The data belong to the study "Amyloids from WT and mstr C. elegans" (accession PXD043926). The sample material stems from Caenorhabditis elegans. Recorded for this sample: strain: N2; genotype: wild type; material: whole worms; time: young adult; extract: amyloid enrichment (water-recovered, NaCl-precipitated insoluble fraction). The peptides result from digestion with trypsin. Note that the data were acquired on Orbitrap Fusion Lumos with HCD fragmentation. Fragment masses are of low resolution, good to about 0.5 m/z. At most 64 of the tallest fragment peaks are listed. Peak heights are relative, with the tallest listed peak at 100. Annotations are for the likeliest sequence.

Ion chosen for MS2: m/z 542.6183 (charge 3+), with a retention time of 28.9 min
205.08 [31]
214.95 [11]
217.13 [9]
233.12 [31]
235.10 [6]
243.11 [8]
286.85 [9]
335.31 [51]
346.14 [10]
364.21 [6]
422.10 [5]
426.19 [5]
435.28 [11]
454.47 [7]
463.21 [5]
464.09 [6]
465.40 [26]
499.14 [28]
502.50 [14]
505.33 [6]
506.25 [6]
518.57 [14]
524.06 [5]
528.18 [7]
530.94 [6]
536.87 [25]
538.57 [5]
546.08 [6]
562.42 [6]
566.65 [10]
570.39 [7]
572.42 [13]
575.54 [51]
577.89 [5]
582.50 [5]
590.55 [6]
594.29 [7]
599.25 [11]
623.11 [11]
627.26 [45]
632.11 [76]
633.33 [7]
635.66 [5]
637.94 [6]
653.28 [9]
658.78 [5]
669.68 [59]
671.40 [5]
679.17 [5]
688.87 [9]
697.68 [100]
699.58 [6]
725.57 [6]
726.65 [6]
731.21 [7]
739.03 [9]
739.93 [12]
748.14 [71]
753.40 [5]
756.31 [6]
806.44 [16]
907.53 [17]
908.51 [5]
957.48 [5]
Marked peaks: 205.08 a2, 233.12 b2, 286.85 y4^2+, 335.31 y5^2+, 346.14 b3-H2O or y8^3+, 364.21 b3, 435.28 y3, 454.47 y7^2+, 465.40 y11^3+, 499.14 y12^3+, 518.57 y8^2+, 536.87 precursor-H2O^3+, 572.42 y4, 575.54 y9^2+, 623.11 y10-H2O^2+, 632.11 y10^2+, 669.68 b11^2+, 688.87 y11-NH3^2+ or y11-H2O^2+, 697.68 y11^2+, 739.03 y12-H2O^2+, 748.14 y12^2+, 806.44 y6, 907.53 y7, 908.51 y7 isotope, 957.48 b8
Proposed peptide: MTMLNKTHPHFIR [99%]
Modifications: none | Theoretical neutral mass: 1624.8330 Da | Matched intensity: 70% | Backbone bonds with an ion: 11 of 12 | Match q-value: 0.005 | Organism: Caenorhabditis elegans | Observed mass: 1624.833 Da | Specificity: one end was not made by the enzyme | Order taken from the database: I12-R13